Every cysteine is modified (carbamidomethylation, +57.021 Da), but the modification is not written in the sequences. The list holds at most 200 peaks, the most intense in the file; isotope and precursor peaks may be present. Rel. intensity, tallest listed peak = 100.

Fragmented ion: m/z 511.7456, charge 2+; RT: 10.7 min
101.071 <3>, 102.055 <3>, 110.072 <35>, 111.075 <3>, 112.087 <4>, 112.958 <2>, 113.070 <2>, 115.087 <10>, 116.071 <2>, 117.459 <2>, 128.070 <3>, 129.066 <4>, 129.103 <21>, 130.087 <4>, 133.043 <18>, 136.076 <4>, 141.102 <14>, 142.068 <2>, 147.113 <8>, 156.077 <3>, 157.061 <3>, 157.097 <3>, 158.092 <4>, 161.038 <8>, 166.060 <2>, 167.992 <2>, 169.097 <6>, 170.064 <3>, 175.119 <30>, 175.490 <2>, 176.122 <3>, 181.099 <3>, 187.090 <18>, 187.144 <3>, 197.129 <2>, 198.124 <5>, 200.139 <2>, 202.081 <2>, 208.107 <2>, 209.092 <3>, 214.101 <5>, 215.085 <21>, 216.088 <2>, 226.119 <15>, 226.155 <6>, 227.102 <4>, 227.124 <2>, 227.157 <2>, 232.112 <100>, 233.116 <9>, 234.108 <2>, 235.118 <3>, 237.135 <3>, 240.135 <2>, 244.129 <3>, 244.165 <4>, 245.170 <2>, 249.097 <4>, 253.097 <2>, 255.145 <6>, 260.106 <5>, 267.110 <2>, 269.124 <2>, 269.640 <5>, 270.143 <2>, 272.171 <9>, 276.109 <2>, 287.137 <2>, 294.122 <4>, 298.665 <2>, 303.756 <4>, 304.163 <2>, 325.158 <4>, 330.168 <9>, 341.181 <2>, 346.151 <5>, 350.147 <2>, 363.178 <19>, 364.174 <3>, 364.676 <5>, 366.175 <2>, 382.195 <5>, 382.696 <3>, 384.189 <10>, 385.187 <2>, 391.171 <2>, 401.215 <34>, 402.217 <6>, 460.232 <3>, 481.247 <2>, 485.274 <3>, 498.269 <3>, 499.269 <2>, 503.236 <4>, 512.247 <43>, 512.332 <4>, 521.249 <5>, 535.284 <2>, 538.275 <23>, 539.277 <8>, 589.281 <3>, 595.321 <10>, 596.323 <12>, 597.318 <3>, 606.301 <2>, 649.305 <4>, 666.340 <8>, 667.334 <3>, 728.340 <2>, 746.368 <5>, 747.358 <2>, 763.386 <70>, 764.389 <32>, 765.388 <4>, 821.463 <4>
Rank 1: CVPQHPER [99%]
Modified residues: only the fixed ones; Formula: C42H67N15O13S; Precursor error: +0.3 ppm; Matched intensity: 58%; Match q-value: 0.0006; Protein: Large ribosomal subunit protein eL33 (RpL35A, Q9VNB9); Neutral mass: 1021.477 Da; Stretches of unproven order: C1-V2
Fragment ions:
| m/z | ion |
|---|---|
| 175.119 | y1 |
| 304.163 | y2 |
| 401.215 | y3 |
| 538.275 | y4 |
| 269.640 | y4²⁺ |
| 666.340 | y5 |
| 763.386 | y6 |
| 382.195 | y6²⁺ |
| 260.106 | b2 |
| 158.092 | y1-NH3 |
| 287.137 | y2-NH3 |
| 384.189 | y3-NH3 |
| 521.249 | y4-NH3 |
| 649.305 | y5-NH3 |
| 325.158 | y5-NH3²⁺ |
| 746.368 | y6-NH3 |
| 133.043 | a1 |
| 232.112 | a2 |
| 503.236 | prec-NH3²⁺ |
| 197.129 | internal VP |
| 198.124 | internal PQ-CO |
| 209.092 | internal PE-H2O |
| 226.119 | internal PQ |
| 227.102 | internal PE |
| 235.118 | internal HP |
| 363.178 | internal PQH |
| 460.232 | internal PQHP |
| 101.071 | Q immonium |
| 102.055 | E immonium |
| 110.072 | H immonium |
| 112.087 | R-NH3 immonium |
| 111.075 | H immonium M+1 |
| 176.122 | y1 M+1 |
| 227.124 | internal PQ M+1 |
| 233.116 | a2 M+1 |
| 270.143 | y4²⁺ M+1 |
| 382.696 | y6²⁺ M+1 |
| 402.217 | y3 M+1 |
| 539.277 | y4 M+1 |
| 764.389 | y6 M+1 |
| 765.388 | y6 M+2 |

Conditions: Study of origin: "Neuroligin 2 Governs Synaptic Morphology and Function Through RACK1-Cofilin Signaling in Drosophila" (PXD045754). The specimen is from Drosophila melanogaster. Sample details: extract: affinity pull-down. Digestion of the proteins employed trypsin. Mass spectrometer: Q Exactive. Fragmentation method: HCD.